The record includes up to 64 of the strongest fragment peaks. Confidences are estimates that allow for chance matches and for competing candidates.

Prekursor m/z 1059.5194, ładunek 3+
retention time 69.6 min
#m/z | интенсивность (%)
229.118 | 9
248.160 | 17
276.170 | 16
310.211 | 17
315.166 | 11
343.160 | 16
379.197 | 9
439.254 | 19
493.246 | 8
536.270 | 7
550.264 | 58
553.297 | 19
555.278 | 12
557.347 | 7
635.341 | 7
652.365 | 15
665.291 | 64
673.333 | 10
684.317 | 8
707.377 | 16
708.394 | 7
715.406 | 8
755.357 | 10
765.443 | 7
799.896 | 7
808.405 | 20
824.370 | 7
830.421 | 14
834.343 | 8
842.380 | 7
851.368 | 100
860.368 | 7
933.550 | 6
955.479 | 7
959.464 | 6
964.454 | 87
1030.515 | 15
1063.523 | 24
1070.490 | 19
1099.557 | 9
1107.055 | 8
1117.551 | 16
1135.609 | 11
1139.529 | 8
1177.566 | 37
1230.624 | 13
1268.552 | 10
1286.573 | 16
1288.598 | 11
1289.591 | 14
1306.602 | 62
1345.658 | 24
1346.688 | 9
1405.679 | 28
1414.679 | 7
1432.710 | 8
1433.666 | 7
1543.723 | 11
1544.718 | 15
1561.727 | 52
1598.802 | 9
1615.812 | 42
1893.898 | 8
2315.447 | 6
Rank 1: FKPLAGTDEASLDSEPLVENVLWN[Deamidated]GNMTK [99%]
Formula: C140H218N34O48S; Backbone bonds with an ion: 21 of 28; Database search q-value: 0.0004; Protein's organism: Arabidopsis thaliana; Measured neutral mass: 3175.536 Da
Assignments:
851.37 y7
964.45 y8
665.29 y6
1306.60 y11
550.26 y5
1561.73 b15
1615.81 y14
1177.57 y10
1405.68 y12
1345.66 b13
1063.52 y9
808.41 y14++
439.25 int. EPLV
553.30 int. PLVEN
310.21 int. PLV
248.16 y2
276.17 b2
343.16 int. VEN
1117.55 b11
652.37 int. PLVENV
1544.72 b15-NH3
1030.52 b10
1289.59 y11-NH3
1230.62 b12
555.28 int. PLAGTD
1543.72 b15-H2O
1288.60 y11-H2O
673.33 b13++
379.20 y3
1099.56 b11-H2O
1598.80 y14-NH3
229.12 int. LD
1107.06 b21++
493.25 y4
1432.71 b14
715.41 b7
834.34 y7-NH3
1414.68 b14-H2O
557.35 b5
799.90 y14-NH3++
959.46 b9

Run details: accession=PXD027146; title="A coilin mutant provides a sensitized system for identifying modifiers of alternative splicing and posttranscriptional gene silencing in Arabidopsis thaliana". Taxon: Arabidopsis thaliana. Recorded for this sample: strain: Col-0; material: seedlings; time: 2 weeks old. Protease for the digest: trypsin. Mass spectrometer Q Exactive, fragmentation HCD.